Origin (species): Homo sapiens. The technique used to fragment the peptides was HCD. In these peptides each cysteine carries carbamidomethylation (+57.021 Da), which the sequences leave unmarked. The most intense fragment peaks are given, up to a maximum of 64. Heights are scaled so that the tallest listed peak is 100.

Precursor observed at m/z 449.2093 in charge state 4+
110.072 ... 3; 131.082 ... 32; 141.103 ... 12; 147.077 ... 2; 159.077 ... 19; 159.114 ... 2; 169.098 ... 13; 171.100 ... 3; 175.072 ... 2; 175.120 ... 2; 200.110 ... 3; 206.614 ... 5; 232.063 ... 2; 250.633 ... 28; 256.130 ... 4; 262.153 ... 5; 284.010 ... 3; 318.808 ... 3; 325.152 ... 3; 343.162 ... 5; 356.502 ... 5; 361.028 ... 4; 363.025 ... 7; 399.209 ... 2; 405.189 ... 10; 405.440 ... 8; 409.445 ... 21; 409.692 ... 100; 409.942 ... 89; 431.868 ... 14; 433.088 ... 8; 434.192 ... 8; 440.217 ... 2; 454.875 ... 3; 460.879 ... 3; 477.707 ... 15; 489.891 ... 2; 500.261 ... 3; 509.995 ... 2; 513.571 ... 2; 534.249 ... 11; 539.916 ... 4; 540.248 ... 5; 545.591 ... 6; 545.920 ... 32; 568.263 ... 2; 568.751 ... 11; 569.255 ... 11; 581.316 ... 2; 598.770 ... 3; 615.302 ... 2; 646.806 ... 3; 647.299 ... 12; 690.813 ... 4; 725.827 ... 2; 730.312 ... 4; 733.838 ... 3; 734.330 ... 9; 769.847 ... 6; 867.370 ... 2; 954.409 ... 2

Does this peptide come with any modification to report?
Yes. To be listed: deamidation on Q8.

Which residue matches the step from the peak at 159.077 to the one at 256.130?
Gap of 97.053 observed, consistent with residue mass 97.053 for proline (P).

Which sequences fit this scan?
{"SAPASSPQ[Deamidated]LSHDDTHSR": 0.99}

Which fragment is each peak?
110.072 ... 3 [imm H]; 131.082 ... 32 [a2]; 141.103 ... 12 [n/a]; 147.077 ... 2 [n/a]; 159.077 ... 19 [b2]; 159.114 ... 2 [n/a]; 169.098 ... 13 [n/a]; 171.100 ... 3 [n/a]; 175.072 ... 2 [n/a]; 175.120 ... 2 [y1]; 200.110 ... 3 [y3 2+]; 206.614 ... 5 [n/a]; 232.063 ... 2 [n/a]; 250.633 ... 28 [y4 2+]; 256.130 ... 4 [b3]; 262.153 ... 5 [y2]; 284.010 ... 3 [n/a]; 318.808 ... 3 [y8 3+]; 325.152 ... 3 [n/a]; 343.162 ... 5 [internal-PASS]; 356.502 ... 5 [y9 3+]; 361.028 ... 4 [n/a]; 363.025 ... 7 [n/a]; 399.209 ... 2 [y3]; 405.189 ... 10 [n/a]; 405.440 ... 8 [n/a]; 409.445 ... 21 [n/a]; 409.692 ... 100 [y15 4+]; 409.942 ... 89 [y15 4+ 13C]; 431.868 ... 14 [y11 3+]; 433.088 ... 8 [n/a]; 434.192 ... 8 [y7 2+]; 440.217 ... 2 [internal-PASSP]; 454.875 ... 3 [n/a]; 460.879 ... 3 [y12 3+]; 477.707 ... 15 [y8 2+]; 489.891 ... 2 [y13 3+]; 500.261 ... 3 [y4]; 509.995 ... 2 [n/a]; 513.571 ... 2 [y14 3+]; 534.249 ... 11 [y9 2+]; 539.916 ... 4 [n/a]; 540.248 ... 5 [n/a]; 545.591 ... 6 [n/a]; 545.920 ... 32 [y15 3+]; 568.263 ... 2 [n/a]; 568.751 ... 11 [n/a]; 569.255 ... 11 [internal-PASSPQ[Deamidated]]; 581.316 ... 2 [n/a]; 598.770 ... 3 [y10 2+]; 615.302 ... 2 [n/a]; 646.806 ... 3 [n/a]; 647.299 ... 12 [y11 2+]; 690.813 ... 4 [y12 2+]; 725.827 ... 2 [n/a]; 730.312 ... 4 [y6]; 733.838 ... 3 [n/a]; 734.330 ... 9 [y13 2+]; 769.847 ... 6 [y14 2+]; 867.370 ... 2 [y7]; 954.409 ... 2 [y8]